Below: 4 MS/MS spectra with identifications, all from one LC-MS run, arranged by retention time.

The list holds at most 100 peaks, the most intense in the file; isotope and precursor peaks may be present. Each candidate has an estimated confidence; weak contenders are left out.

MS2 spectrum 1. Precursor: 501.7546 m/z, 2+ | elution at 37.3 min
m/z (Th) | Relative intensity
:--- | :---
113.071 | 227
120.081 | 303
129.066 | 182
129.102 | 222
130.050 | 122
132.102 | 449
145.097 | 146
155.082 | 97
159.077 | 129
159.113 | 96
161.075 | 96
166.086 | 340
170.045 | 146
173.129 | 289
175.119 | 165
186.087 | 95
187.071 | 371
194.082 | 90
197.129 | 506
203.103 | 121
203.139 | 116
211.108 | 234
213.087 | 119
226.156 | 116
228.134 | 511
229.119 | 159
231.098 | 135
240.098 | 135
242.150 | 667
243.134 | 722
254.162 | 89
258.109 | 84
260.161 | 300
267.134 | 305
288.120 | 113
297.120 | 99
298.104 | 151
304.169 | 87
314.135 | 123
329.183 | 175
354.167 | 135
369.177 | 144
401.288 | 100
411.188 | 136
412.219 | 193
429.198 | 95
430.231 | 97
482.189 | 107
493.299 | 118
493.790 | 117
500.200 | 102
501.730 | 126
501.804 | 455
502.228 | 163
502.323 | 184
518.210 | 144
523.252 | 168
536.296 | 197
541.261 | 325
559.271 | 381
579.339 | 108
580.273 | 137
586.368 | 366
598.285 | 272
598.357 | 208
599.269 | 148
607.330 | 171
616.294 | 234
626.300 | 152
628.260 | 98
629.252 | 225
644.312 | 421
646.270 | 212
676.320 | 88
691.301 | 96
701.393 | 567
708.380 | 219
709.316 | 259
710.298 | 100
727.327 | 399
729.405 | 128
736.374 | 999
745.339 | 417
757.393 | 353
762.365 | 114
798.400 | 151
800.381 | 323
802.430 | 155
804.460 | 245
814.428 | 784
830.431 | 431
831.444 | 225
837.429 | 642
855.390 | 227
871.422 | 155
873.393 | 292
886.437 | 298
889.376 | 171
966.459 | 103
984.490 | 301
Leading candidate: RPPANAETF [very likely]
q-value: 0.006 | Neutral mass: 1001.495 Da
Ion assignments:
* 166.086 = y(1)+
* 267.134 = y(2)+
* 254.162 = b(2)+
* 536.296 = b(5)+
* 607.330 = b(6)+
* 304.169 = b(6)++
* 736.374 = b(7)+
* 837.429 = b(8)+
* 579.339 = a(6)+
* 708.380 = a(7)+
* 120.081 = imm(F)

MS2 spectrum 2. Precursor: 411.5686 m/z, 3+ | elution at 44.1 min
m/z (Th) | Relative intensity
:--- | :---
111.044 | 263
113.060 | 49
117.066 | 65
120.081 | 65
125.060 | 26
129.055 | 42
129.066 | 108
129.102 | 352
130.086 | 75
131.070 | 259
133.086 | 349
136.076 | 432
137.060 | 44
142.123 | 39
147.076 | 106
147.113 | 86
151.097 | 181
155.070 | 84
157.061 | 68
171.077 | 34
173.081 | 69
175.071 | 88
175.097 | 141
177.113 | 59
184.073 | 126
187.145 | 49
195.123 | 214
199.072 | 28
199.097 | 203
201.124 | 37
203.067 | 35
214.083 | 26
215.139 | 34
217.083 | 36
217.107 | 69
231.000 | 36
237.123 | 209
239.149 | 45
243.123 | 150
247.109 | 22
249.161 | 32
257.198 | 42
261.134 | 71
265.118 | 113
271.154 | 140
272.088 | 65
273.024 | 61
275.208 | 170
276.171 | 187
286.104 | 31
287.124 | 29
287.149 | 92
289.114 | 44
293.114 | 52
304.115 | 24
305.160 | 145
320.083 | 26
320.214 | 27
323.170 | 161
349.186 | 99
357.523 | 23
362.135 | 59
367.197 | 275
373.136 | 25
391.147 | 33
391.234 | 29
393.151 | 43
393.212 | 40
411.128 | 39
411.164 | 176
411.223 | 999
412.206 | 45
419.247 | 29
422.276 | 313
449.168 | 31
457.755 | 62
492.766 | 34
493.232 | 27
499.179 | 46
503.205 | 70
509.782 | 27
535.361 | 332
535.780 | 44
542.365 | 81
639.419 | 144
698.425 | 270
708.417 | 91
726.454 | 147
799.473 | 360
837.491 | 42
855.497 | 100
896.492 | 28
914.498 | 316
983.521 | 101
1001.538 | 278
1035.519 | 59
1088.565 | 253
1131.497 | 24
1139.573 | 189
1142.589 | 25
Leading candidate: ITYESPPGLKK [near certain]
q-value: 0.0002 | Neutral mass: 1231.684 Da
Ion assignments:
* 147.113 = y(1)+
* 275.208 = y(2)+
* 542.365 = y(5)+
* 639.419 = y(6)+
* 320.214 = y(6)++
* 726.454 = y(7)+
* 855.497 = y(8)+
* 509.782 = y(9)++
* 215.139 = b(2)+
* 129.102 = y(1)-H2O+
* 130.086 = y(1)-NH3+
* 257.198 = y(2)-H2O+
* 837.491 = y(8)-H2O+
* 419.247 = y(8)-H2O++
* 1001.538 = y(9)-NH3+
* 187.145 = a(2)+
* 136.076 = imm(Y)
Probable second peptide in the scan: GSSSDTYLFKK, charge 3, m/z 411.54; its peaks: y(3)+ 422.276, y(4)+ 535.361, y(5)+ 698.425, y(6)+ 799.473, y(7)+ 914.498, y(9)+ 1088.565

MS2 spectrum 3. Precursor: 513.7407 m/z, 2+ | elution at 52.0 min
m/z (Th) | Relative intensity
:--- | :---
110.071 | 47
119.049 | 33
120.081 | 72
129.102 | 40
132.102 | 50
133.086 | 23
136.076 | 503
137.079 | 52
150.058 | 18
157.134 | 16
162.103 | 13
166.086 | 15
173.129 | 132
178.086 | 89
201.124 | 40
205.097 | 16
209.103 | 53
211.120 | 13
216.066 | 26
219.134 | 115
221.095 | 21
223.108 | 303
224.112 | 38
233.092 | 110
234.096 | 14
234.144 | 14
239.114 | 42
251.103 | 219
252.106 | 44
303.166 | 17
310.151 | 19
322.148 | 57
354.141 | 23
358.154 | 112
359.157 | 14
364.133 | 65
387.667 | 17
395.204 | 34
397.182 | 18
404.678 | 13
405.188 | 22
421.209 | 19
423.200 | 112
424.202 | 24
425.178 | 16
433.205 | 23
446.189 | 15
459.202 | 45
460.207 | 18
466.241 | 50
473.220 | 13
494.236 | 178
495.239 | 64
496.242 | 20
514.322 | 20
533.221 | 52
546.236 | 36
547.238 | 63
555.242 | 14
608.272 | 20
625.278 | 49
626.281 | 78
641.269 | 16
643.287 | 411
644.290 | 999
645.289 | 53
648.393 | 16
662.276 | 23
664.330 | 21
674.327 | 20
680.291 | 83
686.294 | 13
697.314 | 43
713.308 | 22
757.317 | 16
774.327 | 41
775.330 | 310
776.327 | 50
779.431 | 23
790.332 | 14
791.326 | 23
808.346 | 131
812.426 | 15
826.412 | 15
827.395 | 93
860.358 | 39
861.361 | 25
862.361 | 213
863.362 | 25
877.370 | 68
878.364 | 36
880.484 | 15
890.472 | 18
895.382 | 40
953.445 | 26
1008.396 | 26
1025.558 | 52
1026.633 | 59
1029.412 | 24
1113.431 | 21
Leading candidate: KSDDSFQSL [very likely]
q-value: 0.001 | Neutral mass: 1025.467 Da
Ion assignments:
* 132.102 = y(1)+
* 219.134 = y(2)+
* 446.189 = b(4)+
* 533.221 = b(5)+
* 680.291 = b(6)+
* 808.346 = b(7)+
* 404.678 = b(7)++
* 895.382 = b(8)+
* 201.124 = y(2)-H2O+
* 662.276 = b(6)-H2O+
* 790.332 = b(7)-H2O+
* 791.326 = b(7)-NH3+
* 877.370 = b(8)-H2O+
* 303.166 = a(3)+
* 120.081 = imm(F)
Probable second peptide in the scan: YSMPSTHAM, charge 2, m/z 512.72; its peaks: y(1)+ 150.058, y(2)+ 221.095, b(2)+ 251.103, y(3)+ 358.154, y(4)+ 459.202, y(5)+ 546.236, y(6)+ 643.287, y(7)+ 774.327, y(8)+ 861.361

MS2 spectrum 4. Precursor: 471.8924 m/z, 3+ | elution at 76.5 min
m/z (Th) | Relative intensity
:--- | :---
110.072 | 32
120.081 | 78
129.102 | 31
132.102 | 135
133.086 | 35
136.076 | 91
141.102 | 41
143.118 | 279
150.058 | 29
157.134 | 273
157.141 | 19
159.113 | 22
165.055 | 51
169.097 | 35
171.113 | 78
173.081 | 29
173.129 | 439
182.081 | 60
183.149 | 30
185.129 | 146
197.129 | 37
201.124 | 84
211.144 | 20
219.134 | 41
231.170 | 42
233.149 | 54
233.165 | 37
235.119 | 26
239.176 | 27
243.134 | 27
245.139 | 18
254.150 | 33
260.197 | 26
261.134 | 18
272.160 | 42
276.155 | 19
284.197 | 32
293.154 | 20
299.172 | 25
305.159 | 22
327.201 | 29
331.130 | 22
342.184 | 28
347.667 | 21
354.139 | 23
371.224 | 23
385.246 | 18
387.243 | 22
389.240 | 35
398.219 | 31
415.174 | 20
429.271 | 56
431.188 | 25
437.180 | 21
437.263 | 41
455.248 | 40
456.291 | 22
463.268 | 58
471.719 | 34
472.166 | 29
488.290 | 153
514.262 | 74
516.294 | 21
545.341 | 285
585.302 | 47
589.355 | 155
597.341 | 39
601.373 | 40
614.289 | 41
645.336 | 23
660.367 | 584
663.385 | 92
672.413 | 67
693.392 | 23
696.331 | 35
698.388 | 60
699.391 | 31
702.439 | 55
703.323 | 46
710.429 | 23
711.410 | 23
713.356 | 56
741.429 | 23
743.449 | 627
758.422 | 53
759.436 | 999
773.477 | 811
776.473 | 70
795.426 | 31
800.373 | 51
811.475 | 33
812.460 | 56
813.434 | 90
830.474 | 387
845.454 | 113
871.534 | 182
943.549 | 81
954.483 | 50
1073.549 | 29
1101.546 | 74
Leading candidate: FIHTDPSRFMY [very likely]
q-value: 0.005 | Neutral mass: 1412.655 Da
Ion assignments:
* 182.081 = y(1)+
* 703.323 = y(5)+
* 800.373 = y(6)+
* 398.219 = b(3)+
* 614.289 = b(5)+
* 954.483 = b(8)+
* 1101.546 = b(9)+
* 233.165 = a(2)+
* 1073.549 = a(9)+
* 110.072 = imm(H)
* 120.081 = imm(F)
* 136.076 = imm(Y)

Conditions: Taxon: Homo sapiens. Sample details: material: primary tumor tissue (colon); clinical group: gastrointestinal stromal tumor; extract: HLA class I peptides (W6/32 immunoprecipitation). Protease: none. MS/MS acquired on Orbitrap Ascend.